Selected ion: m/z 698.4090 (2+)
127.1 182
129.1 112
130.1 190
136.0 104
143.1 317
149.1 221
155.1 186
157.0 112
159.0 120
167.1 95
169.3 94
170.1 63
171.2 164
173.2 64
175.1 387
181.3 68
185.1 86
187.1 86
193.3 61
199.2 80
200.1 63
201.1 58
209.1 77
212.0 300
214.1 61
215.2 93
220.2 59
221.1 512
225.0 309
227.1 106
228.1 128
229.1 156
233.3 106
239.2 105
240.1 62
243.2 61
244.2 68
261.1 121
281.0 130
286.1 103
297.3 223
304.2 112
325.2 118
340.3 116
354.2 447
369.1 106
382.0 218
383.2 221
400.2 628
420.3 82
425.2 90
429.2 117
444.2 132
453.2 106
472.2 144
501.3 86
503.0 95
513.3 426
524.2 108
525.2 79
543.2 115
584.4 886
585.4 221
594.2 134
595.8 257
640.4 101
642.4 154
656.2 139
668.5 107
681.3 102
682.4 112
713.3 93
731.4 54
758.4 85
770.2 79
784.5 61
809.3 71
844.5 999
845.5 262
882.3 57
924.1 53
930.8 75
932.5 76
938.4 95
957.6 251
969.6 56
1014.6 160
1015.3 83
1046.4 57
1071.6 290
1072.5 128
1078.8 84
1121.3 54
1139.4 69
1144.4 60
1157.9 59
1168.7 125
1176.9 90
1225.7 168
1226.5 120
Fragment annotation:
- 844.5: y8
- 584.4: y6
- 400.2: y4
- 354.2: a5
- 513.3: y5
- 175.1: y1
- 143.1: a2
- 1071.6: y11
- 845.5: y8 isotope
- 957.6: y9
- 383.2: y4-NH3
- 585.4: y6 isotope
- 1225.7: y13
- 171.2: b2
- 1014.6: y10
- 228.1: b3
- 1072.5: y11 isotope
- 1168.7: y12
- 1226.5: y13 isotope
- 325.2: b4
- 157.0: y1-H2O
- 286.1: y3-NH3
- 681.3: b8-H2O
- 784.5: a9
Peptide: AVGPGGLFLALPGAR
Confidence in the match: 99%
Runners-up: none found
Modified residues: none | Chemical formula: C65H106N18O16 | Error: +0.0 ppm | Share of listed intensity explained: 44% | Source protein: UDP-N-acetylmuramoyl-tripeptide--D-alanyl-D-alanine ligase (murF, I7FPE5) | Location: 40-54 | Order not fixed by the main ion series: A1-V2, F8-L9, P12-A14

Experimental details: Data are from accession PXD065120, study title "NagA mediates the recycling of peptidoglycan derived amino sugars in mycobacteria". organism=Mycolicibacterium smegmatis. Sample conditions: material: whole cells; medium: Middlebrook 7H9; time: mid-exponential phase (OD600 0.8); genotype: nagA deletion mutant. Protein digestion was performed with trypsin. Instrument for these spectra: Orbitrap Fusion. Fragment masses are of low resolution, good to about 0.5 m/z.